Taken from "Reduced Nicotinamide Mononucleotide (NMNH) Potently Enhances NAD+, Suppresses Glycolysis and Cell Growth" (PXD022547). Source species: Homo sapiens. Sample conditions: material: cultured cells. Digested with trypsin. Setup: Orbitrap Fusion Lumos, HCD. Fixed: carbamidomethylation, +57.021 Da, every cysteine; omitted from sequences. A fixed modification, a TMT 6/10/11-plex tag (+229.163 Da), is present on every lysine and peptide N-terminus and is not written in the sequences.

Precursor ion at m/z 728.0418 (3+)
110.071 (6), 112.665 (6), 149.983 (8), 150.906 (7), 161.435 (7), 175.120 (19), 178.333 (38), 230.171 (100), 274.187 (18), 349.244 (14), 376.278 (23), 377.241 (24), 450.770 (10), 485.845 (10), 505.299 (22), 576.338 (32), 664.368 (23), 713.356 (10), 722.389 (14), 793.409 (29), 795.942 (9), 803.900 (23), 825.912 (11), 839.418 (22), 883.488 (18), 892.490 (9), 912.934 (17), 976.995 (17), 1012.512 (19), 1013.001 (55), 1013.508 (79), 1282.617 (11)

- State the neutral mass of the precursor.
  It is 2181.104 Da, since (m/z − 1.00728) × 3 gives that value.

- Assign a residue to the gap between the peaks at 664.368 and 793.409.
  Gap of 129.041 observed, consistent with residue mass 129.043 for glutamate (E).

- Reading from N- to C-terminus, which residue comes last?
  The residue is lysine (K).

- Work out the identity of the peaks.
  intact tag = 230.17 | b3 = 576.34 | y4 = 793.41 | b1 = 377.24 | y1 = 376.28 | y11++ = 803.90 | y3 = 664.37 | b2 = 505.30 | y12++ = 839.42 | a1 = 349.24 | y8 = 1282.62 | b6++ = 450.77 | y5 = 892.49

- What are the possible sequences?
  FQAPARETCVECQK
ID confidence: 0.99

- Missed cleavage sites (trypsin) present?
  The count is 1, after R6.

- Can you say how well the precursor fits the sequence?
  Error in ppm: -1.9 (calculated m/z 728.0432).